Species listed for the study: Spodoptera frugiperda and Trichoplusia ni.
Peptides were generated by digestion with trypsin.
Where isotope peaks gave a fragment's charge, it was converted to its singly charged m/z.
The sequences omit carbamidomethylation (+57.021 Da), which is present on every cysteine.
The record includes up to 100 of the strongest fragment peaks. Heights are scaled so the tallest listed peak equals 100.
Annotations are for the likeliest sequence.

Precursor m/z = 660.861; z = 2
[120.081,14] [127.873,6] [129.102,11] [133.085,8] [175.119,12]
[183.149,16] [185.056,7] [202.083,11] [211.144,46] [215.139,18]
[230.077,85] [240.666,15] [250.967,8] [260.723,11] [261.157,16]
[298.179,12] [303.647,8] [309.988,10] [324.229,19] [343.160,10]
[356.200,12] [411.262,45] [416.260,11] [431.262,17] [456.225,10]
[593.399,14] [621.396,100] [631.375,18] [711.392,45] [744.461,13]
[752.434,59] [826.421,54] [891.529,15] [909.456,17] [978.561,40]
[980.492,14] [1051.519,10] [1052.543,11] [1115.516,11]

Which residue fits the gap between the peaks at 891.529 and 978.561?
A gap of 87.032 fits serine (S), residue mass 87.032.

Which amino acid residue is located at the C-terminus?
It is lysine (K).

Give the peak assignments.
261.16 (y2); 431.26 (y4); 631.38 (y6); 744.46 (y7); 891.53 (y8); 978.56 (y9); 230.08 (b2); 343.16 (b3); 129.10 (y1-H2O); 202.08 (a2); 120.08 (F immonium)

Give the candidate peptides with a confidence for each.
DNLSFLSIAVNK
How sure: near certain, 99%

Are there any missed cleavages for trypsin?
None.